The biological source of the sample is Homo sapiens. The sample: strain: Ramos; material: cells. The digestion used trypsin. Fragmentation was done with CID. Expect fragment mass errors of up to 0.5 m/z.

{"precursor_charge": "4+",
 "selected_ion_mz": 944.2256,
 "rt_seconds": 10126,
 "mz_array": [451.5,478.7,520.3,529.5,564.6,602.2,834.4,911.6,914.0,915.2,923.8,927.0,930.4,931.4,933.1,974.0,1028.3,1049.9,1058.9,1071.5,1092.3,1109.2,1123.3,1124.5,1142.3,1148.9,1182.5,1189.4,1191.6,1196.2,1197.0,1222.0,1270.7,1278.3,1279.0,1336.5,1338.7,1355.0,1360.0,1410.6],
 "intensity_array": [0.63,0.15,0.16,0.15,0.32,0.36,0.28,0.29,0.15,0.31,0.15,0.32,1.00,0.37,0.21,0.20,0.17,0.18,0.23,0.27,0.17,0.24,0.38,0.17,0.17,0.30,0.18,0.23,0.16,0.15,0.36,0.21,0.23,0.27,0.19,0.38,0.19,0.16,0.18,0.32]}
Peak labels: y1 +K(tmtpro) = 451.5, y2 +L = 564.6, y6 = 1049.9, y7 +V = 1148.9, y13^2+ = 915.2, y18^2+ = 1196.2, b6^2+ = 529.5
Putative peptide: (tmtpro)-YM(ox)NNITYYFDNVSSTELYSVDQELLK(tmtpro) (toss-up, 60%)
Measured neutral mass: 3772.873 Da